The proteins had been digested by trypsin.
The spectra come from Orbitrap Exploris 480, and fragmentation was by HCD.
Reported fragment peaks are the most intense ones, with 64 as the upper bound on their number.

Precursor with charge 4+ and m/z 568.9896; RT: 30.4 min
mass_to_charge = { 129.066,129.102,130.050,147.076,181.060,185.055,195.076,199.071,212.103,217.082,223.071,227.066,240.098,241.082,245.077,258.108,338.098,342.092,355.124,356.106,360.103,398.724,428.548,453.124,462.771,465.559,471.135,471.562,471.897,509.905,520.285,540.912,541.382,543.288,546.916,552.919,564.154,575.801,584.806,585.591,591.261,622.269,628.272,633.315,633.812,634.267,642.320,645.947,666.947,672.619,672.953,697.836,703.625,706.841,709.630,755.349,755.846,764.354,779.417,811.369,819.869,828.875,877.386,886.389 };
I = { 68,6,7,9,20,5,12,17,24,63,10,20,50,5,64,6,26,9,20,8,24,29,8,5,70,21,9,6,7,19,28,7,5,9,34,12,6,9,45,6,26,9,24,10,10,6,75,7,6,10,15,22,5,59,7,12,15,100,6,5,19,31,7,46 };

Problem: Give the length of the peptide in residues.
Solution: Peptide length = 19 residues.

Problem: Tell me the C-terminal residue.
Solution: Serine, i.e. S.

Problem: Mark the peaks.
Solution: 543.288 (y5), 398.724 (y7^2 +PR), 462.771 (y8^2 +K), 520.285 (y9^2 +D), 584.806 (y10^2 +E), 642.320 (y11^2 +D), 428.548 (y11^3), 706.841 (y12^2 +E), 471.562 (y12^3), 764.354 (y13^2 +D), 509.905 (y13^3), 828.875 (y14^2 +E), 552.919 (y14^3), 886.389 (y15^2 +D), 591.261 (y15^3), 672.619 (y17^3 +DE), 258.108 (b2 +EQ), 779.417 (y7-NH3), 575.801 (y10-H2O^2), 633.315 (y11-H2O^2), 633.812 (y11-NH3^2), 697.836 (y12-H2O^2), 755.349 (y13-H2O^2), 755.846 (y13-NH3^2), 819.869 (y14-H2O^2), 877.386 (y15-H2O^2), 240.098 (b2-H2O), 241.082 (b2-NH3), 355.124 (b3-H2O), 356.106 (b3-NH3), 217.082 (internal DE-CO), 227.066 (internal DE-H2O), 245.077 (internal DE), 342.092 (internal DED-H2O), 360.103 (internal DED), 471.897 (y12^3 iso1), 672.953 (y17^3 iso1)

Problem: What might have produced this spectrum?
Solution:
#1 EQDEDEDEDEDKPRPSRPS, high, 99%

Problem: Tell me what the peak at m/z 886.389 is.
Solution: m/z 886.389 is identified as y15^2, representing the last 15 residues (DEDEDEDKPRPSRPS), charge 2+.

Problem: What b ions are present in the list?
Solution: b2.